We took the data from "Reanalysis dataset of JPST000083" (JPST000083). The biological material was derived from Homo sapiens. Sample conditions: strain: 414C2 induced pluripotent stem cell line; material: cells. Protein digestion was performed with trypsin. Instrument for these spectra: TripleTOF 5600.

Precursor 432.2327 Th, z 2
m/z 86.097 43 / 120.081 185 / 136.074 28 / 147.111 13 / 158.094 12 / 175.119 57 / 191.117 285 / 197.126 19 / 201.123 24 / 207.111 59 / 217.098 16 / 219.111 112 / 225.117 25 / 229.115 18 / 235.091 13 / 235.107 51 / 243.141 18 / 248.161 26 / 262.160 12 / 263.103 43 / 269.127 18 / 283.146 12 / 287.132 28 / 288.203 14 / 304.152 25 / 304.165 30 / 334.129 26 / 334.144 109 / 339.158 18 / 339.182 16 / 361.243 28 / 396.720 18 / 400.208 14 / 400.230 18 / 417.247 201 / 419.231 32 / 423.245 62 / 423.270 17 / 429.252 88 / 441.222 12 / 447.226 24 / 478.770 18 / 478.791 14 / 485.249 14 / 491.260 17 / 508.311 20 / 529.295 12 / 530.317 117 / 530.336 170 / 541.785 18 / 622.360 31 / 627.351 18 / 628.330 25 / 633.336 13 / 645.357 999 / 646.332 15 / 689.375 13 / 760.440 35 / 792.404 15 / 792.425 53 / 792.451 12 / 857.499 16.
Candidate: AFDIIER
Estimated probability: 99%
Runners-up: n/a
PTMs: none
Formula: C39H62N10O12
Mass error: -4.7 ppm
Intensity explained: 71%
Bonds covered: 6 of 6
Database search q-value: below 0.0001
From protein: Nuclear pore complex protein Nup93 (NUP93, Q8N1F7)
Location: 710-716
Precursor neutral mass: 862.451 Da
Order taken from the database: none
Assignments: y1 175.119, y2 304.165, y3 417.247, y4 530.336, y5 645.357, y6 792.425, y6^2 396.720, b2 219.111, b3 334.144, b4 447.226, y1-NH3 158.094, y2-NH3 287.132, y5-H2O 627.351, y5-NH3 628.330, a2 191.117, a4 419.231, internal FD-CO 235.107, internal FD 263.103, L/I immonium 86.097, F immonium 120.081